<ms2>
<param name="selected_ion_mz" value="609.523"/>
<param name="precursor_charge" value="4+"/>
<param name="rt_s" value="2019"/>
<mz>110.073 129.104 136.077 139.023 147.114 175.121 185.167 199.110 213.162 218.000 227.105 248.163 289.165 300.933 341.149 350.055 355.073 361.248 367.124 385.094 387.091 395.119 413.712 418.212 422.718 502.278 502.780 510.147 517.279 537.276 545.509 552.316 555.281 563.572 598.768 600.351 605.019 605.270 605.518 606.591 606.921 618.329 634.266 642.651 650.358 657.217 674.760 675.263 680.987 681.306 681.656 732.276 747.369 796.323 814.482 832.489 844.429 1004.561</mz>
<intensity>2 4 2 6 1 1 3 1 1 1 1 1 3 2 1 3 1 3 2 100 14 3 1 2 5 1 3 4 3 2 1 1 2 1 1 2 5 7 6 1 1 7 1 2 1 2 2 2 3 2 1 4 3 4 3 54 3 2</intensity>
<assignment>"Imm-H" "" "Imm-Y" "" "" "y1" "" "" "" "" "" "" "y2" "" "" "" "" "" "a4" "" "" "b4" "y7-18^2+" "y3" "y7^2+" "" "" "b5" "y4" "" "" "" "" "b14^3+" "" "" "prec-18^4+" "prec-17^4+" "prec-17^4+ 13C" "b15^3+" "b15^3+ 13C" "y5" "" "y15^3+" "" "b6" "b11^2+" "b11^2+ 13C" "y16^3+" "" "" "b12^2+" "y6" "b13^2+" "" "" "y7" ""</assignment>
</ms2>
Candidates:
1) C[Pyro-carbamidomethyl]GGHDFYQREDDKPETVENR [0.70]
Measured neutral mass: 2434.063 Da

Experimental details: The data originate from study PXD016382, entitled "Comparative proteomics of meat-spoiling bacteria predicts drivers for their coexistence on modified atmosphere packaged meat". The sample: material: bacterial cells; medium: meat simulation medium; time: exponential growth phase. Protein cleavage by trypsin. The measurements used Q Exactive HF-X as the mass spectrometer and HCD for fragmentation.